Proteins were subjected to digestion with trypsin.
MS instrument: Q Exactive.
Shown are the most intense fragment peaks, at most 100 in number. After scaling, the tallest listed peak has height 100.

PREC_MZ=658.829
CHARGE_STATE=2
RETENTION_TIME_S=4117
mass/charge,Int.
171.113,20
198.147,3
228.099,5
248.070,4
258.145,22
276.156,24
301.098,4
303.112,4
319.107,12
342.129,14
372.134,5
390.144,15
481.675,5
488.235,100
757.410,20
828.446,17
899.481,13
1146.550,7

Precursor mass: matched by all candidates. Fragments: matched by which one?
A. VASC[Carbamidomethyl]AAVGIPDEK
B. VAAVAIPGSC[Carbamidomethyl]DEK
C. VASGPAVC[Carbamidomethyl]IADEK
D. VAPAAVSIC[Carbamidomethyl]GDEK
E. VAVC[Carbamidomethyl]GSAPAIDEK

Answer A: VASC[Carbamidomethyl]AAVGIPDEK. Matches (b and y ions) = 8 for A, 3 for B, 4 for C, 3 for D and 3 for E.

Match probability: 99%
Marked peaks:
* 171.113 = b2
* 248.070 = internal-SC[Carbamidomethyl]
* 258.145 = b3
* 276.156 = y2
* 301.098 = internal-ASC[Carbamidomethyl]-H2O
* 303.112 = internal-C[Carbamidomethyl]AA
* 319.107 = internal-ASC[Carbamidomethyl]
* 342.129 = internal-PDE
* 390.144 = internal-ASC[Carbamidomethyl]A
* 488.235 = y4
* 757.410 = y7
* 828.446 = y8
* 899.481 = y9
* 1146.550 = y11